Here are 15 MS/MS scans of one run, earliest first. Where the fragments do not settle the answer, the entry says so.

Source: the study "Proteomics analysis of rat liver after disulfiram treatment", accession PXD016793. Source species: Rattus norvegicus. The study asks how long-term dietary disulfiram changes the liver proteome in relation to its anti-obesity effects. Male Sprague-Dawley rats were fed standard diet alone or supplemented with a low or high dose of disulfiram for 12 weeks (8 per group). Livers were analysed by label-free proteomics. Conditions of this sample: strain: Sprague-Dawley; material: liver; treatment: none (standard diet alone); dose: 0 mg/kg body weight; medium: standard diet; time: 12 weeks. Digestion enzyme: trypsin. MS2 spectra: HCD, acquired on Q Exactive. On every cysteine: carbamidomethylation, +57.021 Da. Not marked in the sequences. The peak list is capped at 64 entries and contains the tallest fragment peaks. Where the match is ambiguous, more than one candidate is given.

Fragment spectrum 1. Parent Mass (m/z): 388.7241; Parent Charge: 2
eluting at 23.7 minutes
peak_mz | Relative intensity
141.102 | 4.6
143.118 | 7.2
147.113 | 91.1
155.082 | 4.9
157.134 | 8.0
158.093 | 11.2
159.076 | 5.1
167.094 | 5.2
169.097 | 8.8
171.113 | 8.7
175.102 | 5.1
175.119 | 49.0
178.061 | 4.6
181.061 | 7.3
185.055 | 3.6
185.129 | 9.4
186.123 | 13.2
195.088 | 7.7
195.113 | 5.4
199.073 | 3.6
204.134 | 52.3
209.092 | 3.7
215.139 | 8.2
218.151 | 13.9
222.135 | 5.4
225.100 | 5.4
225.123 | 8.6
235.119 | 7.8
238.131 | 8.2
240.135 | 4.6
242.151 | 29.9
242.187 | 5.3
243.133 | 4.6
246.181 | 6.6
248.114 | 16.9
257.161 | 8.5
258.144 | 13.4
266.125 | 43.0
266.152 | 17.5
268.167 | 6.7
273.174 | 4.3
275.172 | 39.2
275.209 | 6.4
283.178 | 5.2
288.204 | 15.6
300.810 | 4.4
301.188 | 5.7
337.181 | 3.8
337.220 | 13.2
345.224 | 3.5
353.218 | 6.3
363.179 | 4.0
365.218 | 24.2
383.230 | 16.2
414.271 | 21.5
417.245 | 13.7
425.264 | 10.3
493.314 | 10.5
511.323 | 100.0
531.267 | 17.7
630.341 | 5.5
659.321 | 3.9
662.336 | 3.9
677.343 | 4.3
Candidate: AGHPPAVK 35%; alternatively other 65%
Peak assignments:
- y1+, 147.113
- a3+, 238.131
- y2+, 246.181
- b3-H2O+, 248.114
- b3+, 266.125
- int PPA, 266.152
- int PAV, 268.167
- b4+, 363.179
- int PPAV, 365.218
- y4+, 414.271
- y5+, 511.323
- b6+, 531.267
- b7+, 630.341

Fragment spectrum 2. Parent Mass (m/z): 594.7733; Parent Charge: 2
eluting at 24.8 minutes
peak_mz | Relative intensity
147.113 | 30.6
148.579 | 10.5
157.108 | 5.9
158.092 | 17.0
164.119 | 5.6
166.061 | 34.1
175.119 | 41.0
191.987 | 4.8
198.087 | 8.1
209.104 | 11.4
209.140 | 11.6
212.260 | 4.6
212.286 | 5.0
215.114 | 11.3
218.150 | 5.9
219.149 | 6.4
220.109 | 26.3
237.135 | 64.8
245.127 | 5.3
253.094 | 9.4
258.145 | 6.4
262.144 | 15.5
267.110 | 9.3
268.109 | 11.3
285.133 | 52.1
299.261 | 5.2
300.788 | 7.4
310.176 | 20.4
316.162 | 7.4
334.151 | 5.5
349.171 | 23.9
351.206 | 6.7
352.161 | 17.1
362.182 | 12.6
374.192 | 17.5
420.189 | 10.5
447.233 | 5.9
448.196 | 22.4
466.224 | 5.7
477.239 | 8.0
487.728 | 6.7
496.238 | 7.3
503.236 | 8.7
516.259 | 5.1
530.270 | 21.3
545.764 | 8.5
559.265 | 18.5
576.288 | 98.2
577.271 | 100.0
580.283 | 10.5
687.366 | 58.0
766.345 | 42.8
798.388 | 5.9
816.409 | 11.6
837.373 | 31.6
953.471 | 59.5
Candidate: VDHAGEYGANR 85%; alternatively other 15%
Peak assignments:
- y1-H2O+, 157.108
- y1-NH3+, 158.092
- y1+, 175.119
- b3-H2O+, 334.151
- b3+, 352.161
- y9++, 487.728
- y5+, 580.283
- y7+, 766.345
Further peaks fit a co-eluting peptide: VHHEPQLSDK (2+), giving y1+ 147.113, b2+ 237.135, y3+ 349.171, b3+ 374.192, b4+ 503.236, y6+ 687.366, y7+ 816.409, y8+ 953.471

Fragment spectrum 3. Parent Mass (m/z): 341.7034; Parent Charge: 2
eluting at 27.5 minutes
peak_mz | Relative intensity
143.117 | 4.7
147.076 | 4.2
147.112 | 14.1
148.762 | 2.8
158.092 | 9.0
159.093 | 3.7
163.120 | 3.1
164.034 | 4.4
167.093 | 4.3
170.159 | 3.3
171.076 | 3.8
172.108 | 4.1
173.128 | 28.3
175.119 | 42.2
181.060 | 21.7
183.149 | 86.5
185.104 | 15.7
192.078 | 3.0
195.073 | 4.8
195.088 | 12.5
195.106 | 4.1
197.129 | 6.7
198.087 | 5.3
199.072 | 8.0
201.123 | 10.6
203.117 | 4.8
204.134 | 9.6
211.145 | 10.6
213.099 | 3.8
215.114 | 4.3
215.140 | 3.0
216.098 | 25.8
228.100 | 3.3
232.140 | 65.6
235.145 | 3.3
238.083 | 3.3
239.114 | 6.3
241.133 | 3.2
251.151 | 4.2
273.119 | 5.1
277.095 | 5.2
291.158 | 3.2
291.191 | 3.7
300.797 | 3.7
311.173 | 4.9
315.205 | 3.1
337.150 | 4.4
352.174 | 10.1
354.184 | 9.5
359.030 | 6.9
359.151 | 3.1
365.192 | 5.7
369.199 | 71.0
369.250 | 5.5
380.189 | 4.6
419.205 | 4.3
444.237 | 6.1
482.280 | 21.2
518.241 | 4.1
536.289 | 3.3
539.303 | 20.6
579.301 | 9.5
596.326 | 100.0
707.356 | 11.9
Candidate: not identified

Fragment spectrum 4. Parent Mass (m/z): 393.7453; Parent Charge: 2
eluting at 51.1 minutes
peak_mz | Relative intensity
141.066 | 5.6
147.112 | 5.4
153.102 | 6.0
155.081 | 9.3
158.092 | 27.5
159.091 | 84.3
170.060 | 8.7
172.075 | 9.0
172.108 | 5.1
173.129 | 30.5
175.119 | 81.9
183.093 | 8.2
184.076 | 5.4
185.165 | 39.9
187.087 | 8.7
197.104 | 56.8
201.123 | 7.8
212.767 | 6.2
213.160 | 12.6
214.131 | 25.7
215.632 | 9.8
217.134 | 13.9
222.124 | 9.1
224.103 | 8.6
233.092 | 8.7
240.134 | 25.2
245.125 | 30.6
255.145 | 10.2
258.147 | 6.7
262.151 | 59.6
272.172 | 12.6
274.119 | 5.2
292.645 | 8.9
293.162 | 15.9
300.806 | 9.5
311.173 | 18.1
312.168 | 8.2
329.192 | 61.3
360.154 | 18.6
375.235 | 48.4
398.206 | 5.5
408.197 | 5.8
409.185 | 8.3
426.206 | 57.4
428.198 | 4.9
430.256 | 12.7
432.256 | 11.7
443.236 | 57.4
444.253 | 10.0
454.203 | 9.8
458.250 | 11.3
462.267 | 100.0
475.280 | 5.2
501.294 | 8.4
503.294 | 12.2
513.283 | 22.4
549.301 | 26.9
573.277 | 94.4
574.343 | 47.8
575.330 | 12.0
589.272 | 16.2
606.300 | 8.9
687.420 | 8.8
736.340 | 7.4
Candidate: VLAAGSLR 85%; alternatively other 15%
Peak assignments:
- y1-NH3+, 158.092
- y1+, 175.119
- a2+, 185.165
- b2+, 213.160
- y3+, 375.235
- y4+, 432.256
- y5+, 503.294
- y7+, 687.420
Further peaks fit a co-eluting peptide: GRPFDYNGPR (3+), giving b2+ 214.131, y2+ 272.172, y3+ 329.192, y4+ 443.236, b4+ 458.250, b5+ 573.277, y5+ 606.300, b6+ 736.340

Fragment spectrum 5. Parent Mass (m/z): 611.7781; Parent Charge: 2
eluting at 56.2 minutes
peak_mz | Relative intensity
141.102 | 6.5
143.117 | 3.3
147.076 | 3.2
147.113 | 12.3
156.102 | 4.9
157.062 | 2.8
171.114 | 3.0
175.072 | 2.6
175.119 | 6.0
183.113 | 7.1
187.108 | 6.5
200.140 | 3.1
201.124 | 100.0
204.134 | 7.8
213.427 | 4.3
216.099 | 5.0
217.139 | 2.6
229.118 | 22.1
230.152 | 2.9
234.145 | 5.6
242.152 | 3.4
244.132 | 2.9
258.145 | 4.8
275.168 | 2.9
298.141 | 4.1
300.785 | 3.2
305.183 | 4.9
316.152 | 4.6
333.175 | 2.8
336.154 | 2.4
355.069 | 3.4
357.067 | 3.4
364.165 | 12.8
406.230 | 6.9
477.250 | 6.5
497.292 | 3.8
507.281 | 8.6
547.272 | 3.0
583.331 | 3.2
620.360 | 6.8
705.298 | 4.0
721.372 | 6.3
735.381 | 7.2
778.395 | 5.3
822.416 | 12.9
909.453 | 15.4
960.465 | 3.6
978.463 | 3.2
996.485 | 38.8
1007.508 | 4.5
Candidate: EGGSNGPFLCGK 85%; alternatively other 15%
Peak assignments:
- y1+, 147.113
- y2-NH3+, 187.108
- y2+, 204.134
- a3+, 216.099
- y3+, 364.165
- y4+, 477.250
- y6+, 721.372
- y7+, 778.395

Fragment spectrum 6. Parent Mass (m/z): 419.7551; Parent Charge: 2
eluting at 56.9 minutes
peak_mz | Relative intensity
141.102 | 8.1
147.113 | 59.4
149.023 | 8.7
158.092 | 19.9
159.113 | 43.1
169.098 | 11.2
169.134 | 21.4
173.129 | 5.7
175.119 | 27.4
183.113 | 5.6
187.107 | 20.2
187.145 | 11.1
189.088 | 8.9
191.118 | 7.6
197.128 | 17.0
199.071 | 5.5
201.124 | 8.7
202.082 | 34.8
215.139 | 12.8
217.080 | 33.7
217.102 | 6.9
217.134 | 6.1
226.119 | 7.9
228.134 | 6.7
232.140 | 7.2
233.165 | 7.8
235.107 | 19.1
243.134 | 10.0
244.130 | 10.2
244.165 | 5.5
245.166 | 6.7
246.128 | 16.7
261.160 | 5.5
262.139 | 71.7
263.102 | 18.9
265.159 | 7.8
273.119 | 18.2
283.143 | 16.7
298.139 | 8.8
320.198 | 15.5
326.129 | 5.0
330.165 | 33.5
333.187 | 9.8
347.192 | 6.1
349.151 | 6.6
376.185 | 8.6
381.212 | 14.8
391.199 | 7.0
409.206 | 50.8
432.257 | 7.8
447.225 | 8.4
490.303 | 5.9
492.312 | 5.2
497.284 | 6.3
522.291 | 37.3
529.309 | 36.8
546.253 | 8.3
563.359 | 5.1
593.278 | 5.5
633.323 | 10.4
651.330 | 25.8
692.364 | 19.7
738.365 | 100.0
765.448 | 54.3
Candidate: no confident match

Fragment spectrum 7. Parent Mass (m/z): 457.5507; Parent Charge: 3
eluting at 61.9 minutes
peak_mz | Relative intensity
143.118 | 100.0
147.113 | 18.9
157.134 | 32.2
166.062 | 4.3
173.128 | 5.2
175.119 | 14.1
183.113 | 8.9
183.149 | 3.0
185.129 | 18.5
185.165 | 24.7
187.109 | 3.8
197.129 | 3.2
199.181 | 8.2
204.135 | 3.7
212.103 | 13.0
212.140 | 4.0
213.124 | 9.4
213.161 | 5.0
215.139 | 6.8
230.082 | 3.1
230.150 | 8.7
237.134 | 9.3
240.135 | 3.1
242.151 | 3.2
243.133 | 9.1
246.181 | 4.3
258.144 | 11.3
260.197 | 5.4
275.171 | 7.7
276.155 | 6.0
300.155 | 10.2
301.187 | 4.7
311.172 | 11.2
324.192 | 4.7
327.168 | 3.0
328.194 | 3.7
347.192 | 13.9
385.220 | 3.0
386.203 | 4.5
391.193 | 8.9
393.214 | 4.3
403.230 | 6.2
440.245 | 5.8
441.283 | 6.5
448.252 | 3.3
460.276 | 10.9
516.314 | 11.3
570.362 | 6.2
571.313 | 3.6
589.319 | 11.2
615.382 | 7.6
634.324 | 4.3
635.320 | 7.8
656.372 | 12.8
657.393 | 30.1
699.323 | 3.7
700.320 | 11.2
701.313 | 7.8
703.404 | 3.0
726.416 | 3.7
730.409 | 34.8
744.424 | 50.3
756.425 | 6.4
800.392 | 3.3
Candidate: unassigned
Part of the spectrum fits: ALDVIQAGK (2+), giving y1+ 147.113, b2+ 185.129, y2+ 204.135, y3+ 275.171, b3+ 300.155, y4+ 403.230, y5+ 516.314, y6+ 615.382, y7+ 730.409

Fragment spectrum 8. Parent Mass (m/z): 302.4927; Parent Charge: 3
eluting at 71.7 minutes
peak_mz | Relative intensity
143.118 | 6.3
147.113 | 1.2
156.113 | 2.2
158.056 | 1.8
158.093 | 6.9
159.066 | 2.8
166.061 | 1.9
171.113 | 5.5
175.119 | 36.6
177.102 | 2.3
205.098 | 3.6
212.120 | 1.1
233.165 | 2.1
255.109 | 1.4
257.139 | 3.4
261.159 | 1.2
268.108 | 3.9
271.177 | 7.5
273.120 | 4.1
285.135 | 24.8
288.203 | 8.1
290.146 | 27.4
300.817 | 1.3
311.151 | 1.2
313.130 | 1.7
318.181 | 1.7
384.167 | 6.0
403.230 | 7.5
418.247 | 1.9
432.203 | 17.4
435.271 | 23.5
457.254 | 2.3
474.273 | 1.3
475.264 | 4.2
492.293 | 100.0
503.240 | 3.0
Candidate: FHFAIDR 85%; alternatively other 15%
Peak assignments:
- y1-NH3+, 158.093
- y1+, 175.119
- a2+, 257.139
- y2-NH3+, 273.120
- b2+, 285.135
- y2+, 290.146
- y3+, 403.230
- b3+, 432.203
- b4+, 503.240

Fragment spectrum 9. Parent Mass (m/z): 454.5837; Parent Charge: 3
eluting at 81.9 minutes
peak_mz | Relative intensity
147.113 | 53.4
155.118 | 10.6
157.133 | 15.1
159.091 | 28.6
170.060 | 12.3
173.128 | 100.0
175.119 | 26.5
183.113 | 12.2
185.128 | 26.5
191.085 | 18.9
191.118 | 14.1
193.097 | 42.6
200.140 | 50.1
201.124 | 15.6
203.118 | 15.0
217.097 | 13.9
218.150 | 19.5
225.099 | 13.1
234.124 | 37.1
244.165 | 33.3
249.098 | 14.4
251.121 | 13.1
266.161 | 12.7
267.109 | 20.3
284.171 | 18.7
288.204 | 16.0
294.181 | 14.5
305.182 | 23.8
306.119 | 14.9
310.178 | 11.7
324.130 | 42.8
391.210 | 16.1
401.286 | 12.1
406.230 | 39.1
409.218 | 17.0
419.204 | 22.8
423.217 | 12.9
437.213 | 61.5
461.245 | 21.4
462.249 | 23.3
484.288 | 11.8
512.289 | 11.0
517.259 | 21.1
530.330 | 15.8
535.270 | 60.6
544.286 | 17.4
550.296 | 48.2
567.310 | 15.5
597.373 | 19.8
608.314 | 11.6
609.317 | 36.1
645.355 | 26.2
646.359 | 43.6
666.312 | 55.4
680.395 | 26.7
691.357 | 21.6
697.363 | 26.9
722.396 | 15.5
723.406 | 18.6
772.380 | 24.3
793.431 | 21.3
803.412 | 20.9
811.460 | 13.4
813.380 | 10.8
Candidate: WLHKDVAFAFK 45%; alternatively other 55%
Peak assignments:
- y1+, 147.113
- imm W, 159.091
- y3++, 183.113
- y2+, 294.181
- y4+, 512.289
- b10++, 608.314
Further peaks fit a co-eluting peptide: EHGLIFMETSAK (3+), giving y2+ 218.150, b2+ 267.109, y3+ 305.182, b3+ 324.130, y4+ 406.230, b4+ 437.213, y5+ 535.270, b5+ 550.296, y6+ 666.312, b6+ 697.363, y7+ 813.380

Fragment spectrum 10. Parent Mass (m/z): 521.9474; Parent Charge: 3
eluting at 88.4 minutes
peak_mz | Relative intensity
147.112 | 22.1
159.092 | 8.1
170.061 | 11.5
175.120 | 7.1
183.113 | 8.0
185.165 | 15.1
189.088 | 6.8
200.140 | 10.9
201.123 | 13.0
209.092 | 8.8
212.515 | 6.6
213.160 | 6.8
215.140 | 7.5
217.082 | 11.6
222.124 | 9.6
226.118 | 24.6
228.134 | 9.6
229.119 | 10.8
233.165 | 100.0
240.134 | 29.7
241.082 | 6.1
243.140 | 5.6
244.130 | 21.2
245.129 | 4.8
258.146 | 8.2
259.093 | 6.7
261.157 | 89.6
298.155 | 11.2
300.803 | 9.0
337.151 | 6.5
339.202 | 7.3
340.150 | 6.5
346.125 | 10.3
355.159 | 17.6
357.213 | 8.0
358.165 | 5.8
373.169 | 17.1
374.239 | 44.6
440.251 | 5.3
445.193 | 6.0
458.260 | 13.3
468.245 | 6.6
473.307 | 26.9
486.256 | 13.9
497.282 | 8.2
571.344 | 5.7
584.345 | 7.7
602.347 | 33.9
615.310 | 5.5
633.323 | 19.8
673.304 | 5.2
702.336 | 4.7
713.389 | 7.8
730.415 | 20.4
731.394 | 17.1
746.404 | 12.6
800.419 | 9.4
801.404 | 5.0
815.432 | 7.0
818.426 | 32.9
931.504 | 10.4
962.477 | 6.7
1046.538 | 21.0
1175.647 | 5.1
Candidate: FLEKDISEEVLNK 99%
Peak assignments:
- y1+, 147.112
- int IS-H2O, 183.113
- int VL-CO, 185.165
- int SE-CO, 189.088
- int LN-CO, 200.140
- int IS, 201.123
- int VL, 213.160
- int SE, 217.082
- int LN, 228.134
- int DI, 229.119
- a2+, 233.165
- int EK-H2O, 240.134
- int EE-H2O, 241.082
- y2-NH3+, 244.130
- int EK, 258.146
- int EE, 259.093
- b2+, 261.157
- int SEE, 346.125
- int EKD-H2O, 355.159
- y3-NH3+, 357.213
- int EKD, 373.169
- y3+, 374.239
- int DISE, 445.193
- y4+, 473.307
- int LEKD, 486.256
- y5-H2O+, 584.345
- y5+, 602.347
- b5-H2O+, 615.310
- b5+, 633.323
- y6-H2O+, 713.389
- y6+, 731.394
- b6+, 746.404
- y7-H2O+, 800.419
- y7-NH3+, 801.404
- b7-H2O+, 815.432
- y7+, 818.426
- y8+, 931.504
- b8+, 962.477
- y9+, 1046.538

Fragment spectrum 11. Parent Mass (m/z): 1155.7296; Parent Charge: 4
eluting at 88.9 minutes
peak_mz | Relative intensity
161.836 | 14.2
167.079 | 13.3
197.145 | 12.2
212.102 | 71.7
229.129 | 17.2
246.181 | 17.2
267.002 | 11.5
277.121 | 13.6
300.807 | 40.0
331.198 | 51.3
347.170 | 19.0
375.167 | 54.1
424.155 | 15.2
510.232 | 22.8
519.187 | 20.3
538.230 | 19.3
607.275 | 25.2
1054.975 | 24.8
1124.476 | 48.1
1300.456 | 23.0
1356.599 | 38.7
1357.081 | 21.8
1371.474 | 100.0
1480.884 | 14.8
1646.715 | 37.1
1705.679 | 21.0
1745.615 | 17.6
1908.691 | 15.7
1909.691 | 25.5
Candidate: not identified

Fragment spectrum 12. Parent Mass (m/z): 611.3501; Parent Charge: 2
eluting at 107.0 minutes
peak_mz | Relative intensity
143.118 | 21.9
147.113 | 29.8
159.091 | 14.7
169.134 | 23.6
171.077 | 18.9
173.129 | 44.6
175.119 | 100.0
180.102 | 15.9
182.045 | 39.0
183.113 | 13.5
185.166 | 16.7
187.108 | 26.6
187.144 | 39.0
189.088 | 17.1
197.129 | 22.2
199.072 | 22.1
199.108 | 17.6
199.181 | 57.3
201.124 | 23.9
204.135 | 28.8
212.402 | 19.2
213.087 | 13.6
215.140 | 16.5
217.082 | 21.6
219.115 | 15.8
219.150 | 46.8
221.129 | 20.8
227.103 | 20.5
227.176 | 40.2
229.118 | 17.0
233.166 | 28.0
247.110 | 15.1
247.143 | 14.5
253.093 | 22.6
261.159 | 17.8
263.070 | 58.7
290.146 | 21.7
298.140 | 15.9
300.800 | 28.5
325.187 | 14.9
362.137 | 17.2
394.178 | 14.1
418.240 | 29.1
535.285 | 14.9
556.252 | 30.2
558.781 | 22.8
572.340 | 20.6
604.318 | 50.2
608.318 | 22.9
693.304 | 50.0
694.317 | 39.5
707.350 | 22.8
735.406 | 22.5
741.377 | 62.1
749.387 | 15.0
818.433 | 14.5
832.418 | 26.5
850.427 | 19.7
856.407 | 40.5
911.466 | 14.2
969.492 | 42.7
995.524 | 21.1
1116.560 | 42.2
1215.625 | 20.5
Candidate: LLLM(ox)YPNLTK 55%; alternatively other 45%
Peak assignments:
- y1+, 147.113
- a2+, 199.181
- b2+, 227.176
- y5+, 572.340
- y6+, 735.406
- y8+, 995.524

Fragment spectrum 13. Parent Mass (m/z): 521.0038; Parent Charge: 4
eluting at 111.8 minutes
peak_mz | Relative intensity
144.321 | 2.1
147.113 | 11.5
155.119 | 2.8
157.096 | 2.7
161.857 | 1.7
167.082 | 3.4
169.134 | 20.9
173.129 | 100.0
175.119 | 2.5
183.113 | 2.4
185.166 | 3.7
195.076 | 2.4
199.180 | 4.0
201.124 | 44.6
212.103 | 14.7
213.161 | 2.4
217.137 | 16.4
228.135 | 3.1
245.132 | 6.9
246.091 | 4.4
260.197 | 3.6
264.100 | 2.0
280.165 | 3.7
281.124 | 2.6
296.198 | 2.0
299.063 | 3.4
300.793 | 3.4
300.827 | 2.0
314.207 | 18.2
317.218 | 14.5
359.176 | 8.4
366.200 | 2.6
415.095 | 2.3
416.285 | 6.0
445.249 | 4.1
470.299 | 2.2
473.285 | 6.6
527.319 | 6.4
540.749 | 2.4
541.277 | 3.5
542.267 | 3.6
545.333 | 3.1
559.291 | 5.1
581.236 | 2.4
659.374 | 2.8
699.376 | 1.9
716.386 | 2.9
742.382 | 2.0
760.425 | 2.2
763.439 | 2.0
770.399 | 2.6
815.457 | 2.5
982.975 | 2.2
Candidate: no confident match

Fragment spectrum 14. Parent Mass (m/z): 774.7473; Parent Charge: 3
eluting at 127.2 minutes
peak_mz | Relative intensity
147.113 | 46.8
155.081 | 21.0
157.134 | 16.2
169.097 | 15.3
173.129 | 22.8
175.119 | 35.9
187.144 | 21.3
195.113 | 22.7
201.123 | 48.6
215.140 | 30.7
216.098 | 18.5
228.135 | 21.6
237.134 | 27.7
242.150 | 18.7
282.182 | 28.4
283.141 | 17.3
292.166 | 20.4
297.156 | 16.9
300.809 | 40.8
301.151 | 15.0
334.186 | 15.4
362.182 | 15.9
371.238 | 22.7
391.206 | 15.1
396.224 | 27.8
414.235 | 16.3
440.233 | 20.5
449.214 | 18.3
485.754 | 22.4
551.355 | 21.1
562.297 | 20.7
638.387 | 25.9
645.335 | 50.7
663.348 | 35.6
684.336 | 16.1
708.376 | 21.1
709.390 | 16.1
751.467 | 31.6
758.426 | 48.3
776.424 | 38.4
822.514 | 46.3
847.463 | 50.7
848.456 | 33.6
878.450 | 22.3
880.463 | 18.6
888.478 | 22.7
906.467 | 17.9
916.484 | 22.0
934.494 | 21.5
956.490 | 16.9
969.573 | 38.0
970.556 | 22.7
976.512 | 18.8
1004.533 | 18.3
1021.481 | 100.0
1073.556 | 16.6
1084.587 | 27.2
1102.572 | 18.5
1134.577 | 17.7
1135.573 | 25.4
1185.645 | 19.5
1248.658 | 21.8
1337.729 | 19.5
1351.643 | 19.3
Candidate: not identified

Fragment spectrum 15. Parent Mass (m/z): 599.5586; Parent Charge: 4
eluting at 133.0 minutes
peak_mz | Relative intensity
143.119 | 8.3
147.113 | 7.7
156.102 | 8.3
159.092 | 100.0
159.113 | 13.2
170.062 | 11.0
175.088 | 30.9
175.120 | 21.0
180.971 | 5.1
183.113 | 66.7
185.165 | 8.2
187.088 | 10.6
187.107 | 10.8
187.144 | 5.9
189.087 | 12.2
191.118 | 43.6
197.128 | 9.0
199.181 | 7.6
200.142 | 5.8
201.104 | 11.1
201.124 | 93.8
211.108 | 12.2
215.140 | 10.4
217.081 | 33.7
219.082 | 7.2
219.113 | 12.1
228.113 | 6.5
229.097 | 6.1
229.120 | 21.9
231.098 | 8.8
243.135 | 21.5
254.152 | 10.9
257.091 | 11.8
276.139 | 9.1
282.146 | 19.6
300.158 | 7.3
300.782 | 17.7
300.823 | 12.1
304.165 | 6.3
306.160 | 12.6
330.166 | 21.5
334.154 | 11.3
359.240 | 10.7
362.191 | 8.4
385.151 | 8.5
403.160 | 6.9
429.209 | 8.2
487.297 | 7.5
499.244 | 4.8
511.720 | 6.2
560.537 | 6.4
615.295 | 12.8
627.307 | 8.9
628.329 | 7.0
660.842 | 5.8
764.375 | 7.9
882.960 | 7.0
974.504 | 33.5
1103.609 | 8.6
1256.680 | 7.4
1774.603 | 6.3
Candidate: EVAFWSELLAM(ox)KPLHAGHTEL 90%
Peak assignments:
- imm W, 159.092
- a2+, 201.124
- b2-H2O+, 211.108
- b2+, 229.120
- y2-H2O+, 243.135
- b3-H2O+, 282.146
- b3+, 300.158
- int SEL, 330.166
- y3+, 362.191
- int WSE-H2O, 385.151
- int WSE, 403.160
- b4-H2O+, 429.209
- y4+, 499.244
- b5-H2O+, 615.295
- y6+, 627.307
- y12++, 660.842
- y7+, 764.375
- y9+, 974.504
- y12-CH4SO+, 1256.680